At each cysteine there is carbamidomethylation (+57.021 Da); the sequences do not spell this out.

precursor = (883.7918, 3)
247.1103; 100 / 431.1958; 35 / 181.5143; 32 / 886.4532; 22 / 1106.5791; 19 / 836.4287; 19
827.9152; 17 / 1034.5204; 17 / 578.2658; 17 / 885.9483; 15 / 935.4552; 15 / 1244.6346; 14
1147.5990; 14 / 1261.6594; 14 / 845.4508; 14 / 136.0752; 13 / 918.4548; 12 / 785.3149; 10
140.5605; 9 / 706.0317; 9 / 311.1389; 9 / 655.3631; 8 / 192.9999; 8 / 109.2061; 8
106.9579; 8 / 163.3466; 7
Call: QHAAVLEEGVLNPETTVVAIFPSPM
ID confidence: 90%
Mods: none | Formula: C119H189N29O37S | Error: +0.6 ppm | Matched intensity: 61% | Protein: Bifunctional 3'-phosphoadenosine 5'-phosphosulfate synthase 1 (PAPSS1, O43252) | Specificity: one end was not made by the enzyme | Order not shown by the fragments: Q1-G9, P13-I20, P22-S23, P24-M25
Labelled peaks:
247.1103; 100 (y2) / 431.1958; 35 (y4) / 181.5143; 32 (?) / 886.4532; 22 (b17-NH3^2) / 1106.5791; 19 (?) / 836.4287; 19 (b16-H2O^2)
827.9152; 17 (?) / 1034.5204; 17 (b10) / 578.2658; 17 (y5) / 885.9483; 15 (b17-H2O^2) / 935.4552; 15 (b9) / 1244.6346; 14 (b12-NH3)
1147.5990; 14 (b11) / 1261.6594; 14 (b12) / 845.4508; 14 (?) / 136.0752; 13 (?) / 918.4548; 12 (?) / 785.3149; 10 (?)
140.5605; 9 (?) / 706.0317; 9 (?) / 311.1389; 9 (?) / 655.3631; 8 (?) / 192.9999; 8 (?) / 109.2061; 8 (?)
106.9579; 8 (?) / 163.3466; 7 (?)

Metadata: Organism(s): Homo sapiens. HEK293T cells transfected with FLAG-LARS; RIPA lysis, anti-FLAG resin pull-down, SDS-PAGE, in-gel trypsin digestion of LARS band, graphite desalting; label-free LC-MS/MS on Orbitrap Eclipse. Conditions of this sample: strain: HEK293T; material: cells; genotype: overexpression of FLAG-tagged LARS; extract: anti-FLAG affinity purification, in-gel digest of LARS band. For digestion, trypsin was used. For these measurements the instrument was Orbitrap Eclipse.